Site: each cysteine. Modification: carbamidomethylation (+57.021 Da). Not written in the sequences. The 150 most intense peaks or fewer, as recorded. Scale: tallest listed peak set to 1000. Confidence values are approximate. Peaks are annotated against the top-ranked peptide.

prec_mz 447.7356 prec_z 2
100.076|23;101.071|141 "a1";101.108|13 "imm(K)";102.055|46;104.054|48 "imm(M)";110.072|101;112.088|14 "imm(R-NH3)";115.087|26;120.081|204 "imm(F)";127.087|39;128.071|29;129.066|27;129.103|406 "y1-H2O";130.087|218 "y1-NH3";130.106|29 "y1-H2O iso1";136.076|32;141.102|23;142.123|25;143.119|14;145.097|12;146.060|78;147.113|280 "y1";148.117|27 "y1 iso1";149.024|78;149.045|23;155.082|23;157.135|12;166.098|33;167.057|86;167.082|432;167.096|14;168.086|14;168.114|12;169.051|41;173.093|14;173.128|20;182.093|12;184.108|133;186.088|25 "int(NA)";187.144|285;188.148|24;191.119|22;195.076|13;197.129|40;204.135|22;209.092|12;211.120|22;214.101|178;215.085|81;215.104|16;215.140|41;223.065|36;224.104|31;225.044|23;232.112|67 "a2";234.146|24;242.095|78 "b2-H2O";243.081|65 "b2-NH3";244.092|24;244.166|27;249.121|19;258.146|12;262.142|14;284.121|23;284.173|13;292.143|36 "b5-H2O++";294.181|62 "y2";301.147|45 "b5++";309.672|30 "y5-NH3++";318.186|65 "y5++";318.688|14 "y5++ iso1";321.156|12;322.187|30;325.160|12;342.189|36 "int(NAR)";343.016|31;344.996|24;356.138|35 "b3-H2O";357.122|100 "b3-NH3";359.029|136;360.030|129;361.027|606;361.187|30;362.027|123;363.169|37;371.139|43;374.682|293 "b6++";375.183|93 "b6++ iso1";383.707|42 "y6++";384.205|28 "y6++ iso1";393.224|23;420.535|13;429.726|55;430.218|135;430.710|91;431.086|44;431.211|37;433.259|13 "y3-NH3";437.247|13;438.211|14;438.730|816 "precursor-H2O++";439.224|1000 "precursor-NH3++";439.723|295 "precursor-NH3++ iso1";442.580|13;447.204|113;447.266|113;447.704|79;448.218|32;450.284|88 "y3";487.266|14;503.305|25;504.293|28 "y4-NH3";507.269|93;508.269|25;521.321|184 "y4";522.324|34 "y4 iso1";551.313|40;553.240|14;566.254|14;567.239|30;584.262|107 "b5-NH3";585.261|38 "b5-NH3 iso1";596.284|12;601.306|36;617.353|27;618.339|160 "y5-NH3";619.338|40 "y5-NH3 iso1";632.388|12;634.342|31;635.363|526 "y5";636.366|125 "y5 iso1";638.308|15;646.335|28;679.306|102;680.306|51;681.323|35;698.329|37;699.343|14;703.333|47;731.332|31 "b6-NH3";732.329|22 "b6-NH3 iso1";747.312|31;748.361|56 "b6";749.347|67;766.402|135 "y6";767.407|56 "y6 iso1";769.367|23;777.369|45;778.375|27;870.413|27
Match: QMNARFK, probability 99%
PTMs: none; Elemental formula: C38H63N13O10S; Calculated mass: 893.4542 Da; Precursor error: +2.8 ppm; Share of listed intensity explained: 54%; Observed mass: 893.457 Da

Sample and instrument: The sample comes from Homo sapiens. Proteolysis was carried out with trypsin. Fragmented using HCD.